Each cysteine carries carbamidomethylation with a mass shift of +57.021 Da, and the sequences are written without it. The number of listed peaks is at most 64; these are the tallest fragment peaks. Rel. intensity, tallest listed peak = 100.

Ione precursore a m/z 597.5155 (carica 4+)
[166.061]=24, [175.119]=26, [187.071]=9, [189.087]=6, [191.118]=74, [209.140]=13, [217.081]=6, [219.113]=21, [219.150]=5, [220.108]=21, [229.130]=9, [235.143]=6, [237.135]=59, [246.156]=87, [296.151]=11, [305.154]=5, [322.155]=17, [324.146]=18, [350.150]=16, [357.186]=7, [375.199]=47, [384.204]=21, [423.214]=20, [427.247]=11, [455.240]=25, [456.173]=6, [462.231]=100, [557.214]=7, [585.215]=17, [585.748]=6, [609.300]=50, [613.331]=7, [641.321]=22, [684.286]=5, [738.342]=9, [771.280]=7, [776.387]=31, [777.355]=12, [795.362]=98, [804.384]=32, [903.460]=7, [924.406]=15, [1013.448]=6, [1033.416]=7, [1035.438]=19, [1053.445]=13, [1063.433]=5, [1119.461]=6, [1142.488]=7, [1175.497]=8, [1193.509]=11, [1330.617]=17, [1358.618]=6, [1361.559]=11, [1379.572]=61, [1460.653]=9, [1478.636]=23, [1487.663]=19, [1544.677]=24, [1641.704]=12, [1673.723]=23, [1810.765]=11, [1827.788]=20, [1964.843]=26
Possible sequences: unknown

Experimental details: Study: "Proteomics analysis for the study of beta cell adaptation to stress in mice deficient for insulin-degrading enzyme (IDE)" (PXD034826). Sample origin: Mus musculus. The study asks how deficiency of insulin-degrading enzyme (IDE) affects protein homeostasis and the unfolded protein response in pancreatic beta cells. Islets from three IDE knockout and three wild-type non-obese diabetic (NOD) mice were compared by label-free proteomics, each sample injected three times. Sample details: strain: NOD; material: pancreatic islets. Digestion of the proteins employed trypsin. Run on timsTOF. Processing: isotope clusters collapsed and converted to charge 1; other peaks left as measured.